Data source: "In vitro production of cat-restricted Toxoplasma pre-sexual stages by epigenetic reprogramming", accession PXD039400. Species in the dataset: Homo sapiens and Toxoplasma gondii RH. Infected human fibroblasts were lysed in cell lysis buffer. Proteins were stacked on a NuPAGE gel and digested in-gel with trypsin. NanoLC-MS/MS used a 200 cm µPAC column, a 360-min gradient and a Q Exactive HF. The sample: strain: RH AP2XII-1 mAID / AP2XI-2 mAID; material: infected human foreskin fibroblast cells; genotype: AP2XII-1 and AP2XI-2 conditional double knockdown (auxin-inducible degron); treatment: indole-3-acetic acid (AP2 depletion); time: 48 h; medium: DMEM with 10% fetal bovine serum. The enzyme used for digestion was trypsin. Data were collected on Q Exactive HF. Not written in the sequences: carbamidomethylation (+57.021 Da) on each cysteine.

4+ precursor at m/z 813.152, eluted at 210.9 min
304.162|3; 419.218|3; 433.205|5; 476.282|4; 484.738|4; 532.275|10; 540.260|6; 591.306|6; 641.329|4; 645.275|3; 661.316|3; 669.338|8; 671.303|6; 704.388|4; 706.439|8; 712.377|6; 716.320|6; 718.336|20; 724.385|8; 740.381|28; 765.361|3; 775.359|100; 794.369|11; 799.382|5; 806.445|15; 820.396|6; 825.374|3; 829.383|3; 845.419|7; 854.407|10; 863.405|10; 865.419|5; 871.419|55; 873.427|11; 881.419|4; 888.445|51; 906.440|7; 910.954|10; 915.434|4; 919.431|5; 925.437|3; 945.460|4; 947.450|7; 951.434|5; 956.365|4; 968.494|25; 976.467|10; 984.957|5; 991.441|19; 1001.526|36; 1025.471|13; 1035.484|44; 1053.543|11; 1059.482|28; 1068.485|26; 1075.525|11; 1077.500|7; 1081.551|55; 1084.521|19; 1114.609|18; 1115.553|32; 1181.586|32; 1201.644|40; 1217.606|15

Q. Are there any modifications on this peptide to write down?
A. No, nothing to report.

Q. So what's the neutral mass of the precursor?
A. (m/z − 1.00728) × 4 = 3248.579 Da.

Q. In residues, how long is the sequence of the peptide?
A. Peptide length = 29 residues.

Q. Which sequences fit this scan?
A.
#1 VTSLMHAMPIVTNEEEEHSLLLGGEVEER [confident, 99%]

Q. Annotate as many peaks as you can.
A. y(2) +ER 304.16, y(3) +E 433.21, y(5) +EV 661.32, y(6) +G 718.34, y(7) +G 775.36, y(8) +L 888.45, y(9) +L 1001.53, y(10) +L 1114.61, y(11) +S 1201.64, y(17)^2 984.96, y(18)^2 +T 1035.48, b(5) 532.28, b(6) +H 669.34, b(7) +A 740.38, b(8) +M 871.42, b(9)^2 +P 484.74, b(10) +I 1081.55, b(12)^2 +VT 641.33, b(19)^2 1068.49, b(21)^2 +LL 1181.59, y(15)-H2O^2 854.41, y(16)-NH3^2 919.43, b(17)-H2O^2 947.45, b(19)-H2O^2 1059.48, a(7) 712.38

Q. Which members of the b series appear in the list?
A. b5, b6, b7, b8, b9, b10, b12, b19 and b21.

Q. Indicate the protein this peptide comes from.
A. Cleft lip and palate associated transmembrane protein 1, putative (BN1205_044130, A0A0F7UUF0, Toxoplasma gondii), residues 320 to 348 (other genes whose proteins hold it: 1).

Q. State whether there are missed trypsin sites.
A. No.